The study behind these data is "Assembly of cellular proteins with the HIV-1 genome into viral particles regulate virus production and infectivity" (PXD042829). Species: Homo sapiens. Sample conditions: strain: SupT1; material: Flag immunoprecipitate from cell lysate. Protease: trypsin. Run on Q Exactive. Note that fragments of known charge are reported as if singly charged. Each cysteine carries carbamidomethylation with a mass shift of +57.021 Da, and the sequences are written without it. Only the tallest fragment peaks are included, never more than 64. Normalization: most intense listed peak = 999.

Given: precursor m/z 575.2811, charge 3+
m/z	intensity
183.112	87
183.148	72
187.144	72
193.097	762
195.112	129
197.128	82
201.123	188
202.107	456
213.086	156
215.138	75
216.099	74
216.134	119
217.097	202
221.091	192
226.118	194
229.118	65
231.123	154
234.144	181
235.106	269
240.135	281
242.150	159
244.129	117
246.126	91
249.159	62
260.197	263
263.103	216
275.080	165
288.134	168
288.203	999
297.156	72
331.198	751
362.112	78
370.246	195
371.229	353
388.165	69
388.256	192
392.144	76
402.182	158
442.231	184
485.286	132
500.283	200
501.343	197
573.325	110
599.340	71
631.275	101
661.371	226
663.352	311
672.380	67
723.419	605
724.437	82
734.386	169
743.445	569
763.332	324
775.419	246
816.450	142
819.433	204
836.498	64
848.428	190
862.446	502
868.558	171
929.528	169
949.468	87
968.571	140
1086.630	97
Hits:
1) FDEKENVSNCIQLK: firm, 99%
Molecular formula: C73H118N20O26S; Theoretical neutral mass: 1722.8247 Da; Share of listed intensity explained: 26%; Bonds covered: 9 of 13; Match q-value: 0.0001; Protein: Malignant T-cell-amplified sequence 1 (MCTS1, Q9ULC4); Neutral mass: 1722.821 Da; Residues whose order the peaks leave open: F1-D2, K4-N6, L13-K14
Peak identities:
183.112	87	unassigned
183.148	72	unassigned
187.144	72	unassigned
193.097	762	unassigned
195.112	129	unassigned
197.128	82	unassigned
201.123	188	unassigned
202.107	456	unassigned
213.086	156	unassigned
215.138	75	unassigned
216.099	74	unassigned
216.134	119	unassigned
217.097	202	unassigned
221.091	192	unassigned
226.118	194	unassigned
229.118	65	unassigned
231.123	154	unassigned
234.144	181	unassigned
235.106	269	a2
240.135	281	unassigned
242.150	159	unassigned
244.129	117	unassigned
246.126	91	unassigned
249.159	62	unassigned
260.197	263	y2
263.103	216	b2
275.080	165	unassigned
288.134	168	unassigned
288.203	999	unassigned
297.156	72	unassigned
331.198	751	unassigned
362.112	78	internal SNC
370.246	195	y3-H2O
371.229	353	y3-NH3
388.165	69	internal NCI
388.256	192	y3
392.144	76	b3
402.182	158	internal CIQ
442.231	184	unassigned
485.286	132	unassigned
500.283	200	unassigned
501.343	197	y4
573.325	110	unassigned
599.340	71	unassigned
631.275	101	b5-H2O
661.371	226	y5
663.352	311	unassigned
672.380	67	unassigned
723.419	605	unassigned
724.437	82	unassigned
734.386	169	unassigned
743.445	569	unassigned
763.332	324	b6
775.419	246	y6
816.450	142	unassigned
819.433	204	unassigned
836.498	64	unassigned
848.428	190	unassigned
862.446	502	y7
868.558	171	unassigned
929.528	169	unassigned
949.468	87	unassigned
968.571	140	unassigned
1086.630	97	unassigned